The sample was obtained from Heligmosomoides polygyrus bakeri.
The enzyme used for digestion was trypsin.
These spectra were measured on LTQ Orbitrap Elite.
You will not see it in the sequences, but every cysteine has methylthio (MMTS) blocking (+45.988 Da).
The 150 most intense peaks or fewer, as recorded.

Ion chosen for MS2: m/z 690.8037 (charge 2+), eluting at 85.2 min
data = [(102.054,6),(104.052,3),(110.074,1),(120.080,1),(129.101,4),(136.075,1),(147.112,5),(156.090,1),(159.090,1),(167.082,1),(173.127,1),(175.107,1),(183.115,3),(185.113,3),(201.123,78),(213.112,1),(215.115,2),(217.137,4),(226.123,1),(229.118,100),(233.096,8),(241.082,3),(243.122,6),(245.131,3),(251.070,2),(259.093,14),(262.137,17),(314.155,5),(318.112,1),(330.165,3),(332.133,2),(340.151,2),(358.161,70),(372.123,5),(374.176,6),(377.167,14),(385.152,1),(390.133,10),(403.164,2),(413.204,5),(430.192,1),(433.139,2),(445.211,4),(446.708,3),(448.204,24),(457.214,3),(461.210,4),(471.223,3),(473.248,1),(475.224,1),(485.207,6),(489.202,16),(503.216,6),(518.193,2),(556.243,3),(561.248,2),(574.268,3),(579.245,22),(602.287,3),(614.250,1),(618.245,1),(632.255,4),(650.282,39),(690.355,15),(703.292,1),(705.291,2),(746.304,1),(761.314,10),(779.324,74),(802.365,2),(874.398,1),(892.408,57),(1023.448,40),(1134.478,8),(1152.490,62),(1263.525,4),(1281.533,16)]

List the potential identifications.
VEEMIEAMADDK, probability 99%

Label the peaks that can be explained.
* 147.112 = y(1)+
* 262.137 = y(2)+
* 377.167 = y(3)+
* 448.204 = y(4)+
* 579.245 = y(5)+
* 650.282 = y(6)+
* 779.324 = y(7)+
* 892.408 = y(8)+
* 446.708 = y(8)++
* 1023.448 = y(9)+
* 1152.490 = y(10)+
* 1281.533 = y(11)+
* 229.118 = b(2)+
* 358.161 = b(3)+
* 489.202 = b(4)+
* 602.287 = b(5)+
* 802.365 = b(7)+
* 129.101 = y(1)-H2O+
* 430.192 = y(4)-H2O+
* 761.314 = y(7)-H2O+
* 874.398 = y(8)-H2O+
* 1134.478 = y(10)-H2O+
* 1263.525 = y(11)-H2O+
* 340.151 = b(3)-H2O+
* 201.123 = a(2)+
* 330.165 = a(3)+
* 461.210 = a(4)+
* 217.137 = internal-MI-CO
* 241.082 = internal-EE-H2O
* 245.131 = internal-MI
* 259.093 = internal-EE
* 318.112 = internal-MAD
* 372.123 = internal-EEM-H2O
* 374.176 = internal-EMI
* 390.133 = internal-EEM
* 403.164 = internal-EAMA
* 433.139 = internal-MADD
* 445.211 = internal-MIEA
* 503.216 = internal-EEMI
* 102.054 = Imm-E
* 104.052 = Imm-M